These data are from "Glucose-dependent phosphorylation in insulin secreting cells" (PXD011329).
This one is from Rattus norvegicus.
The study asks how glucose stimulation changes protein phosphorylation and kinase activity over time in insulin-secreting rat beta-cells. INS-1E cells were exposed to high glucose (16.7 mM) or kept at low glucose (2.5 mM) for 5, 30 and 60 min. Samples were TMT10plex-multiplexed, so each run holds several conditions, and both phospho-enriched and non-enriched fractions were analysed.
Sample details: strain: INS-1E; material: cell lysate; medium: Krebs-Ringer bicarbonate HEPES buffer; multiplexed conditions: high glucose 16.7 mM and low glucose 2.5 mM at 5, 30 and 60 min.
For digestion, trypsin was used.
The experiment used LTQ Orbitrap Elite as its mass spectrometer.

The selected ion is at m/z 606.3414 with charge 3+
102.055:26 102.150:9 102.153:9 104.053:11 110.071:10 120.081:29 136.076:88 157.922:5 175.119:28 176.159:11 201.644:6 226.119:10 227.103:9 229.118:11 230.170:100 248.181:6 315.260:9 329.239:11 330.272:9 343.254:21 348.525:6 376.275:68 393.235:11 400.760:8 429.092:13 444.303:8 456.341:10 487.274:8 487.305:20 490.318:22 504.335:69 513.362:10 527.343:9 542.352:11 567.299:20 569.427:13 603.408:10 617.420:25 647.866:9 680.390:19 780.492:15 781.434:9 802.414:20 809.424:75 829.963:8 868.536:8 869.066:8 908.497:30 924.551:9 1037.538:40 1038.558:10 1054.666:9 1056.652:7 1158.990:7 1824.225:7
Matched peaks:
376.275,y1 +K(+229.16)
504.335,y2 +Q
617.420,y3 +L
780.492,y4 +Y
393.235,b1 +(+229.16)-Y
567.299,b3 +SS
680.390,b4 +L
809.424,b5 +E
908.497,b6 +V
1037.538,b7 +E
487.305,y2-NH3
781.434,a5
229.118,internal-EV
102.055,immonium E
136.076,immonium Y
230.170,cleaved tag
Proposed sequence: (+229.16)-YSSLEVEYLQK(+229.16)
Estimated confidence: 0.99
Modifications: a TMT 6/10/11-plex tag on the N-terminus and a TMT 6/10/11-plex tag on K11
Elemental formula: C78[13C]8H135N15[15N]2O25
Calculated monoisotopic mass: 1816.0024 Da
Error: -0.0 ppm
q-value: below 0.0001
Precursor neutral mass: 1816.002 Da
Order not fixed by the main ion series: none